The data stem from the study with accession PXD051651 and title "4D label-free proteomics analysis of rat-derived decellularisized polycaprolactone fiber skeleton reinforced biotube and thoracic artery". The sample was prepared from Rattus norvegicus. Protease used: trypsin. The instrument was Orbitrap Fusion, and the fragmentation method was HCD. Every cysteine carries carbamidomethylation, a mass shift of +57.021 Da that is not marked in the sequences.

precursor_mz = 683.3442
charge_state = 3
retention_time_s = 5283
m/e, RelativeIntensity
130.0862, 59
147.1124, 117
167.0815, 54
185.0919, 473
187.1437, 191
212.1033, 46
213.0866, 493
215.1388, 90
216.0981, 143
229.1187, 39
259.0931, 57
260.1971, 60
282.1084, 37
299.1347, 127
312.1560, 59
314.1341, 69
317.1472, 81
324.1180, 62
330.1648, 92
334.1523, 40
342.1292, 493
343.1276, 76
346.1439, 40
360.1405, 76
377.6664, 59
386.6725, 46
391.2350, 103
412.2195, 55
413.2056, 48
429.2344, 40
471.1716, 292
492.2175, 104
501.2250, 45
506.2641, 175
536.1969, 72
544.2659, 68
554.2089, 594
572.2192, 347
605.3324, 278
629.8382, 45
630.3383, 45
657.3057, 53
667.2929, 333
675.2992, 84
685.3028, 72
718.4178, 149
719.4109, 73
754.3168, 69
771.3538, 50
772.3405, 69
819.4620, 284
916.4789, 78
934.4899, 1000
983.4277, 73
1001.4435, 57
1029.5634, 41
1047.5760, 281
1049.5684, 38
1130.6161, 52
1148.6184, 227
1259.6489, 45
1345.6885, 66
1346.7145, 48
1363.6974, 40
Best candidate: (+26)-DAEETISQTIDTIVDMIK
Confidence: probable, 85%
Modified residues: an acetaldehyde adduct on the N-terminus
Calculated monoisotopic mass: 2047.0031 Da
Bond coverage: 16 of 17
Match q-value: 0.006
Species: Rattus norvegicus
Precursor neutral mass: 2047.011 Da
Peak assignments:
147.11 y1
260.20 y2
391.24 y3
506.26 y4
605.33 y5
718.42 y6
819.46 y7
934.49 y8
1047.58 y9
1148.62 y10
213.09 b2
342.13 b3
471.17 b4
572.22 b5
685.30 b6
772.34 b7
1001.44 b9
130.09 y1-NH3
916.48 y8-H2O
1029.56 y9-H2O
1130.62 y10-H2O
1259.65 y11-NH3
629.84 y11-H2O++
1345.69 y12-H2O
324.12 b3-H2O
554.21 b5-H2O
667.29 b6-H2O
754.32 b7-H2O
983.43 b9-H2O
185.09 a2
314.13 a3
657.31 a6
187.14 internal TI-CO
215.14 internal TI
216.10 internal SQ
229.12 internal ID
259.09 internal EE
299.13 internal SQT-H2O
312.16 internal TID-H2O
317.15 internal SQT
330.16 internal TID
346.14 internal VDM
360.14 internal EET
429.23 internal DTIV
630.34 y11-H2O++ isotope